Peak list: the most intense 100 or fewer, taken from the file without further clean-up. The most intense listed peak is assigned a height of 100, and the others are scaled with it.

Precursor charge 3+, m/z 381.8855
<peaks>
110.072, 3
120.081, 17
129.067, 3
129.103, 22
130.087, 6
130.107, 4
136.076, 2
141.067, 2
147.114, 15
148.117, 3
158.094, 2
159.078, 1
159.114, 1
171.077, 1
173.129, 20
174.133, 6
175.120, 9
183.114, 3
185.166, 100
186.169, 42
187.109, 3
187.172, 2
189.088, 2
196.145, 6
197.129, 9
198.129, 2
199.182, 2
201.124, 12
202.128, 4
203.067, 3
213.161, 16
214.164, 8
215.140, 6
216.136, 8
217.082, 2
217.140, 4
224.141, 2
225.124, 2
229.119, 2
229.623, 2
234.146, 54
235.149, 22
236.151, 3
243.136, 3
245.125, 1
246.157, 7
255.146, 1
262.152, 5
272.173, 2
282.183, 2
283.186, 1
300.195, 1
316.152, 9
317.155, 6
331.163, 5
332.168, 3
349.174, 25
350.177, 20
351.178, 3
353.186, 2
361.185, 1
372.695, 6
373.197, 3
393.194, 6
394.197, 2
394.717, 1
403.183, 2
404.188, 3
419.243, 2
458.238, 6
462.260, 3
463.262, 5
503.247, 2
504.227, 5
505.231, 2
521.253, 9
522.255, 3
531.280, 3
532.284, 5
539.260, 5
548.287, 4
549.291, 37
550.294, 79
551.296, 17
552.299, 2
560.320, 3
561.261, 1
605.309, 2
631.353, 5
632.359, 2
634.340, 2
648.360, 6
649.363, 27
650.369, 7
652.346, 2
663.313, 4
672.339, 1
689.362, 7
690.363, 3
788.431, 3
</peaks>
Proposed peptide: LELVEQERK
Confidence: 0.90
Other candidates: -
Modified residues: none
Elemental formula: C49H86N14O17
Explained intensity: 10%
Protein match: Periplakin (PPL, O60437)
Organism: Homo sapiens
Precursor neutral mass: 1142.635 Da
Stretches of unproven order: L1-E2, Q6-R8
Explained peaks: y1-H2O = 129.103, y1-NH3 = 130.087, y1-H2O isotope = 130.107, y1 = 147.114, y1 isotope = 148.117, a2 = 215.140, b2-H2O = 225.124, b2 = 243.136, y6^2+ = 394.717, y4 = 560.320, y5-NH3 = 672.339, y5 = 689.362, y5 isotope = 690.363, y6 = 788.431

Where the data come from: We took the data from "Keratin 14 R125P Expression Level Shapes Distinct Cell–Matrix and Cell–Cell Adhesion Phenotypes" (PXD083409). Sample species: Homo sapiens. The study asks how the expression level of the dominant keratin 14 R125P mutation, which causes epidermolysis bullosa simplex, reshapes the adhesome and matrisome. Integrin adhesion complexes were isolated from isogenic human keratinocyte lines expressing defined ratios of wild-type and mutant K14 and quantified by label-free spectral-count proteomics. Sample conditions: material: integrin adhesion complexes from keratinocytes; time: 72 h culture; extract: DTBP-crosslinked integrin adhesion complex isolation, in-gel trypsin digestion. The peptides result from digestion with trypsin. The peptides were measured on Q Exactive HF.